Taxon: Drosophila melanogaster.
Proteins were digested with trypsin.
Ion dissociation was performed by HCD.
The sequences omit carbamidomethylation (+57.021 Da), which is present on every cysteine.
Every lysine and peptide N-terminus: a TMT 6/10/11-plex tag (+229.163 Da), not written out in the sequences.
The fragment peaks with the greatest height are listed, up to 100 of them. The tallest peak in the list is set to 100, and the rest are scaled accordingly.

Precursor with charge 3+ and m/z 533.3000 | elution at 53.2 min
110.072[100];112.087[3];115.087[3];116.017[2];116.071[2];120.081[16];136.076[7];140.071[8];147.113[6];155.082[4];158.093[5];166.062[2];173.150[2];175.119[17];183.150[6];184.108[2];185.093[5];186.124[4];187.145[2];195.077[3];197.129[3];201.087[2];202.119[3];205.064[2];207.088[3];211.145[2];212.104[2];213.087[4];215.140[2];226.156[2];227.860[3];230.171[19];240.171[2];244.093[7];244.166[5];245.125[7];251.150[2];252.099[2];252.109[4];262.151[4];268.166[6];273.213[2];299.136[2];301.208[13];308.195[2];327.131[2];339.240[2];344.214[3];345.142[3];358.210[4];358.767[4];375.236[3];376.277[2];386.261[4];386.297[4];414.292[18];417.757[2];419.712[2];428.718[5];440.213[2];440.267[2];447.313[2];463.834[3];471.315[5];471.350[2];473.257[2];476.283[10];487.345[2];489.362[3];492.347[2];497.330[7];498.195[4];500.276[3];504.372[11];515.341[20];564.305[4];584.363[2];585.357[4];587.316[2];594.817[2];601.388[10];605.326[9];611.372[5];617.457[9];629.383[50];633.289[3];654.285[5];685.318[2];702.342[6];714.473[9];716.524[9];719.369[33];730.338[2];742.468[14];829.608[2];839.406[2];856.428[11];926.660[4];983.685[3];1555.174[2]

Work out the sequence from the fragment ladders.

The precursor sits at m/z 533.3000 with charge 3+, so the neutral mass is 1596.878 Da.

y ladder, starting at 19.018 for water plus a proton, read from the C-terminus:
y1 175.119: +156.101 = R
y2 262.151: +87.032 = S
y3 375.236: +113.085 = L/I
y4 476.283: +101.047 = T
y5 605.326: +129.043 = E
y6 719.369: +114.043 = N
y7 856.428: +137.059 = H
Step from the last y ion to MH+: 741.46 = a gap (residues unknown)

b series, N-terminal residue first, counted from a proton (1.007):
b1 301.208: +300.201 = A with the terminal +229.16
b2 414.292: +113.084 = L/I
b3 515.341: +101.049 = T
b4 629.383: +114.042 = N
b5 742.468: +113.085 = L/I

With a calculated mass of 1596.879 Da, ALTNLHNETLSR is the matched peptide. Telling L from I takes more than these masses.

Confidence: very high, 99%
Ion assignments: 175.119: y1+, 262.151: y2+, 375.236: y3+, 476.283: y4+, 605.326: y5+, 719.369: y6+, 856.428: y7+, 428.718: y7++, 301.208: b1+, 414.292: b2+, 515.341: b3+, 629.383: b4+, 742.468: b5+, 440.267: b6++, 158.093: y1-NH3+, 245.125: y2-NH3+, 358.210: y3-NH3+, 587.316: y5-H2O+, 702.342: y6-NH3+, 839.406: y7-NH3+, 419.712: y7-H2O++, 497.330: b3-H2O+, 611.372: b4-H2O+, 273.213: a1+, 386.297: a2+, 487.345: a3+, 601.388: a4+, 714.473: a5+, 187.145: int LT-CO, 197.129: int LT-H2O, 215.140: int LT, 244.093: int NE, 251.150: int LH, 252.109: int HN, 327.131: int NET-H2O, 345.142: int NET, 110.072: H immonium, 112.087: R-NH3 immonium, 230.171: cleaved tag